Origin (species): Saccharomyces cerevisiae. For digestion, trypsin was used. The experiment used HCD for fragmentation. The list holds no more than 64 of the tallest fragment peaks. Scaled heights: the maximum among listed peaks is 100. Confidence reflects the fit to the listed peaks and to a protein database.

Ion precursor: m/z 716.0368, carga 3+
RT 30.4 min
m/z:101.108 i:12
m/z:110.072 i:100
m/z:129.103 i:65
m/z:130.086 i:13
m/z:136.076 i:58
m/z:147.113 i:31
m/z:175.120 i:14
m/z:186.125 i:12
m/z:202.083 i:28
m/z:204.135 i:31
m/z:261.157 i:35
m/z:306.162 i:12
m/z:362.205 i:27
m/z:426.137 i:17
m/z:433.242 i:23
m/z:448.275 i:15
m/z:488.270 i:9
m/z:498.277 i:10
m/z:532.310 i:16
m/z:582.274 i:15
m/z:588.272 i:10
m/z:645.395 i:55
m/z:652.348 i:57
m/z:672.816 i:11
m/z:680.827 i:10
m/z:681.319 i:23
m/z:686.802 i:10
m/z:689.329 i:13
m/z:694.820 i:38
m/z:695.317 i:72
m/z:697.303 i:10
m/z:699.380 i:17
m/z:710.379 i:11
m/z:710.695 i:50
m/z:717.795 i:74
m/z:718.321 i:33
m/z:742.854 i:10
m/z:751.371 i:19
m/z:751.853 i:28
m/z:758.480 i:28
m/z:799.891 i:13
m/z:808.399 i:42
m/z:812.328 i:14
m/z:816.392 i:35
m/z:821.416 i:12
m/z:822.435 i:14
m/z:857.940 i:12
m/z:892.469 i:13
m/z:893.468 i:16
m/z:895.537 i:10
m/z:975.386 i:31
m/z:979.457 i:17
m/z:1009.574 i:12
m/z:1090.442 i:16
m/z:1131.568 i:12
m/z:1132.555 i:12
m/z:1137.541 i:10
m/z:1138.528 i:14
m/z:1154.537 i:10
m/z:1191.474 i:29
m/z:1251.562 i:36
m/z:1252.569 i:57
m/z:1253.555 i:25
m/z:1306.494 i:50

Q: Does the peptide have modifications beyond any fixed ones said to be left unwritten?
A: No reportable modification.

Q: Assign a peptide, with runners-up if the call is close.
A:
  RDNTTEVYSANHILVATGGK (0.99)

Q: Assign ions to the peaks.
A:
imm K	101.11
imm H	110.07
y1-H2O	129.10
y1-NH3	130.09
imm Y	136.08
y1	147.11
y2-H2O	186.13
y2	204.14
y3	261.16
y4	362.21
y5	433.24
y9(2+)	448.28
y6	532.31
b5	588.27
y7	645.40
b12(2+)	694.82
b13-NH3(2+)	742.85
y8	758.48
b7	816.39
y9	895.54
b8	979.46
y10	1009.57
b11	1251.56